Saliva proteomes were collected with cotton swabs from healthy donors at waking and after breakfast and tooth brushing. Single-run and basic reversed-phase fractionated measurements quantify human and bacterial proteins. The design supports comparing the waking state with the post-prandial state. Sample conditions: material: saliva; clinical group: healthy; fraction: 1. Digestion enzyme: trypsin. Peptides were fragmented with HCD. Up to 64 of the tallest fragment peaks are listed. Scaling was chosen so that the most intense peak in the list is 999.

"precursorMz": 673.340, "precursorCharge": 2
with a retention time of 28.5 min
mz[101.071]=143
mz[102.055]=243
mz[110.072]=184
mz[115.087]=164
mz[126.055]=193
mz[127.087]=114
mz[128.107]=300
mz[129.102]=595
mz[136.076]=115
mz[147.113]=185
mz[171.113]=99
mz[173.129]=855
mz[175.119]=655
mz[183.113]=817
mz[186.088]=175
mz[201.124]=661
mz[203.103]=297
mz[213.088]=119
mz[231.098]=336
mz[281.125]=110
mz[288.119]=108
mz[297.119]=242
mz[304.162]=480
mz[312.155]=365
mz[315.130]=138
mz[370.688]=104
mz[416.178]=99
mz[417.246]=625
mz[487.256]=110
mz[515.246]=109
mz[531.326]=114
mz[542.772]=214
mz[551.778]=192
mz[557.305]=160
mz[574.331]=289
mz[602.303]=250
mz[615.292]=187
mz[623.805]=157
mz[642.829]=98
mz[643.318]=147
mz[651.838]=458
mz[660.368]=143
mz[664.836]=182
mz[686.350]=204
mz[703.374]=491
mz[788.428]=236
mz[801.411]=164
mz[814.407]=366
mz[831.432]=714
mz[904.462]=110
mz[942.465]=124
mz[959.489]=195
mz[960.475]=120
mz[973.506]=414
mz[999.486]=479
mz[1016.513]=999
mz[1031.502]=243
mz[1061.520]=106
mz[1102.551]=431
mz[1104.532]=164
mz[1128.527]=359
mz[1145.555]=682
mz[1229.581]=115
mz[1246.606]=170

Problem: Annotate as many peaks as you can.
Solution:
1016.513	y8
173.129	a2
183.113	b2-H2O
831.432	y6
1145.555	y9
201.124	b2
175.119	y1
417.246	y3
703.374	y5
304.162	y2
999.486	y8-NH3
814.407	y6-NH3
312.155	b3-H2O
1128.527	y9-NH3
231.098	internal TE
203.103	internal TE-CO
574.331	y4
102.055	imm(E)
297.119	internal EGQ-H2O
686.350	y5-NH3
959.489	y7
615.292	y10-NH3²⁺
186.088	internal GQ
1246.606	y10
557.305	y4-NH3
623.805	y10²⁺
101.071	imm(Q)
315.130	internal EGQ
942.465	y7-NH3
213.088	internal TE-H2O
1229.581	y10-NH3
515.246	b5
288.119	internal TEG
416.178	internal TEGQ

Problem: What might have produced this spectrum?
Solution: VTEGQQER[Deamidated]LER (prob. 99%)

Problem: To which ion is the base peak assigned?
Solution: What appears at m/z 1016.513 is y8, namely the last 8 residues (GQQERLER), charge 1+.